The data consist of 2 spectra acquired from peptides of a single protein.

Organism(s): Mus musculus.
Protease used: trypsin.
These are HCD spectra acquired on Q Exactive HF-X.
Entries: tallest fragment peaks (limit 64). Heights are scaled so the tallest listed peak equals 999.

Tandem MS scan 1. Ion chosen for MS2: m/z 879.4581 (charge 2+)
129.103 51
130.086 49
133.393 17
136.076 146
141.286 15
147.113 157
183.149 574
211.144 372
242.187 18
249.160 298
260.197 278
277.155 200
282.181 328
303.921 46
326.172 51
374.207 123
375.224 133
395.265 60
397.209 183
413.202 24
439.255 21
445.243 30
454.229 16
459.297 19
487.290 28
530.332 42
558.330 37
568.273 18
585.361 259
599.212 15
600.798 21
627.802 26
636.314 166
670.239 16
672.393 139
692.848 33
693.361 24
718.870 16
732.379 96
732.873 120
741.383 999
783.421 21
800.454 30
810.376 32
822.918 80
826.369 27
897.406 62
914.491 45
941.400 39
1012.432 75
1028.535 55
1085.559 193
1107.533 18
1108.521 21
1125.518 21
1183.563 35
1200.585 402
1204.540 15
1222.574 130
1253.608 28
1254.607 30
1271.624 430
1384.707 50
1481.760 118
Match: LYPIAN[Deamidated]GNNQSPIDIK 99%
Annotation:
- 129.10: y1-H2O
- 130.09: y1-NH3
- 136.08: imm(Y)
- 147.11: y1
- 183.15: int(PI-CO)
- 211.14: int(PI)
- 242.19: y2-H2O
- 249.16: a2
- 260.20: y2
- 277.16: b2
- 282.18: int(PIA)
- 326.17: int(PID)
- 374.21: b3
- 375.22: y3
- 397.21: int(PIAN[Deamidated])
- 413.20: int(SPID)
- 439.26: int(PIDI)
- 445.24: int(YPIA)
- 454.23: int(PIAN[Deamidated]G)
- 459.30: a4
- 487.29: b4
- 530.33: a5
- 558.33: b5
- 568.27: int(PIAN[Deamidated]GN)
- 585.36: y5
- 600.80: y11^2+
- 627.80: y12-NH3^2+
- 636.31: y12^2+
- 672.39: y6
- 732.38: y14-H2O^2+
- 732.87: y14-NH3^2+
- 741.38: y14^2+
- 783.42: y7-NH3
- 800.45: y7
- 822.92: y15^2+
- 914.49: y8
- 1028.54: y9
- 1085.56: y10
- 1183.56: y11-NH3
- 1200.59: y11
- 1253.61: y12-H2O
- 1254.61: y12-NH3
- 1271.62: y12
- 1384.71: y13
- 1481.76: y14

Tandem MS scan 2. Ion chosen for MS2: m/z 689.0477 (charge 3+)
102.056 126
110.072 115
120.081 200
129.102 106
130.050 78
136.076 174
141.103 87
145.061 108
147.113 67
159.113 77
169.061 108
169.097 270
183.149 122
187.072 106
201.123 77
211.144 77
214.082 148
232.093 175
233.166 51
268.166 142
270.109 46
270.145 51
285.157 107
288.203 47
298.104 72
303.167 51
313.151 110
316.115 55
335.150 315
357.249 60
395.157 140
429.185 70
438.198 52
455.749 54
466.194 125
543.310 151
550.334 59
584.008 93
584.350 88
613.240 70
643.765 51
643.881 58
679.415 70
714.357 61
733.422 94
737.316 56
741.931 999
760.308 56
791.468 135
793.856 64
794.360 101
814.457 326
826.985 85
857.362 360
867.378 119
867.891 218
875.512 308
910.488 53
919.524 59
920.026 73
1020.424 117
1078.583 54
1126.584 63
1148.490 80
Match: EGEPAVPVLSNHRPPQPLK 99%
Annotation:
- 102.06: a1
- 110.07: imm(H)
- 129.10: y1-H2O
- 147.11: y1
- 169.06: b2-H2O
- 187.07: b2
- 268.17: int(PAV)
- 298.10: b3-H2O
- 316.12: b3
- 357.25: y3
- 395.16: b4-H2O
- 466.19: b5-H2O
- 584.01: y16^3+
- 679.42: y6
- 733.42: y13-NH3^2+
- 741.93: y13^2+
- 791.47: y14^2+
- 826.99: y15^2+
- 875.51: y16^2+

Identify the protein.
Carbonic anhydrase 1 (Ca1, P13634).

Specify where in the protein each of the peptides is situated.
LYPIANGNNQSPIDIK (20-35), EGEPAVPVLSNHRPPQPLK (235-253).

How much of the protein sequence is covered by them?
Coverage 13% (35/261 residues).